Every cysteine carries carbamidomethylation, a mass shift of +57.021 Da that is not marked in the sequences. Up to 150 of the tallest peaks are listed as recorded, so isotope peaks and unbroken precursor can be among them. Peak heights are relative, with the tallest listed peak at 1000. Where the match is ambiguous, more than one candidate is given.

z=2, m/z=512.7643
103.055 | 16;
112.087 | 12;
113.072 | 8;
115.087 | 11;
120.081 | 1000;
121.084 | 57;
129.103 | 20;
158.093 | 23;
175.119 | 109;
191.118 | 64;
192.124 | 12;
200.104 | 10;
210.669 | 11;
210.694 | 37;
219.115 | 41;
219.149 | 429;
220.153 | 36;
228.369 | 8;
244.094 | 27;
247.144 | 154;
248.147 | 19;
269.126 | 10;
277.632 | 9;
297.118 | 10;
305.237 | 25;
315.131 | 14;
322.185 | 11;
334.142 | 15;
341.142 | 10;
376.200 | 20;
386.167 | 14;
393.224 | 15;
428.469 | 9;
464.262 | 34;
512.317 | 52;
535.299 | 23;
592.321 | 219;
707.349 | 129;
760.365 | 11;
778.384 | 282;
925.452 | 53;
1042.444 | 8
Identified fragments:
175.119,y1 +R
322.185,y2 +F
393.224,y3 +A
464.262,y4 +A
535.299,y5 +A
592.321,y6 +G
707.349,y7 +D
778.384,y8 +A
925.452,y9 +F
247.144,b2 +VF
158.093,y1-17
376.200,y3-17
219.149,a2
191.118,internal FA-28
200.104,internal GAA
219.115,internal FA
244.094,internal ADG
315.131,internal ADGA
334.142,internal FAD
112.087,R-17 immonium
120.081,F immonium
121.084,F immonium 13C
192.124,internal FA-28 13C
220.153,a2 13C
248.147,b2 13C
Leading candidate: VFADGAAAFR (99%)
Mods: none; Molecular formula: C47H69N13O13; Error: +0.3 ppm; Backbone bonds with an ion: 9 of 9; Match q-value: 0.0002; Order not shown by the fragments: none

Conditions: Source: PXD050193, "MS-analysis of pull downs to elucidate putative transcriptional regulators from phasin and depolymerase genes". In terms of species, the sample is from Cupriavidus necator H16. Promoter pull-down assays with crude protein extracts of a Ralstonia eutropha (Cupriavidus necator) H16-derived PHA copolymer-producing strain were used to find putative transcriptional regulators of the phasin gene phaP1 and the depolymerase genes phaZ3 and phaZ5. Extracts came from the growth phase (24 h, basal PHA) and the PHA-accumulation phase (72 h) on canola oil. Sample conditions: strain: Re2058/pCB113 (derived from H16); material: promoter pull-down eluate from crude protein extract; medium: mineral salts medium with canola oil and urea; treatment: promoter DNA pull-down. Proteolytic enzyme: trypsin. MS used: Q Exactive HF. Fragment peaks have been charge-reduced to 1+ wherever their charge could be determined.